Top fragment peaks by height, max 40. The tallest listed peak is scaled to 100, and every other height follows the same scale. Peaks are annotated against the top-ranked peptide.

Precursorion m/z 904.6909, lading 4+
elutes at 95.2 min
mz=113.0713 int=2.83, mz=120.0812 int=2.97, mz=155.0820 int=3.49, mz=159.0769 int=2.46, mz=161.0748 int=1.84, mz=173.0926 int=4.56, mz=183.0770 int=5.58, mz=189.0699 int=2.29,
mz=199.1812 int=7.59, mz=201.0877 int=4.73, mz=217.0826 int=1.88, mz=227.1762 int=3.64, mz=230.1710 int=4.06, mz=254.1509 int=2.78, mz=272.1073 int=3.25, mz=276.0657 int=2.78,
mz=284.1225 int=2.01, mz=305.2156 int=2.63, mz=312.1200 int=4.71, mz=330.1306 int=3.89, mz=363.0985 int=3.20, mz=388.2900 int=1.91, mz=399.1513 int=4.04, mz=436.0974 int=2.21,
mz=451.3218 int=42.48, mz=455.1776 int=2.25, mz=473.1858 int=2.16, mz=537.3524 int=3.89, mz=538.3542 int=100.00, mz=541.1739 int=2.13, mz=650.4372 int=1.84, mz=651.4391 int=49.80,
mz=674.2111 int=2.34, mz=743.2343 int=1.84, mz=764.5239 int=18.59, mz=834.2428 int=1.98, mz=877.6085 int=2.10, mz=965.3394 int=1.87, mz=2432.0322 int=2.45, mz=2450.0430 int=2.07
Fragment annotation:
451.3218 y1
538.3542 y2
651.4391 y3
764.5239 y4
877.6085 y5
201.0877 b2
330.1306 b3
965.3394 b8
2450.0430 b24
183.0770 b2-H2O
312.1200 b3-H2O
399.1513 b4-H2O
674.2111 b6-H2O
834.2428 b7-H2O
2432.0322 b24-H2O
173.0926 a2
159.0769 internal GT
161.0748 internal GM-CO
189.0699 internal GM
199.1812 internal LL-CO
217.0826 internal ES
227.1762 internal LL
276.0657 internal C(cam)D
363.0985 internal SC(cam)D
436.0974 internal C(cam)DC(cam)
120.0812 F immonium
305.2156 whole tag
Ranking:
* EAESC(cam)DC(cam)LQGFQLTHSLGGGTGSGMGTLLISK(tmtpro), probability 90%
Theoretical neutral mass: 3614.7340 Da; Share of listed intensity explained: 89%; Backbone bonds with an ion: 9 of 31; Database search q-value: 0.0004

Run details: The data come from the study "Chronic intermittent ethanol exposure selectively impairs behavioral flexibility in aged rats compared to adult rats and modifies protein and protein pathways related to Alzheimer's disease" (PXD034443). The specimen is from Rattus norvegicus. Conditions of this sample: material: hippocampus; time: young adult (8 weeks old at start); tmt mix: ethanol gavage and water gavage rats; fraction: 3. Proteolytic enzyme: trypsin. Instrument | Q Exactive HF.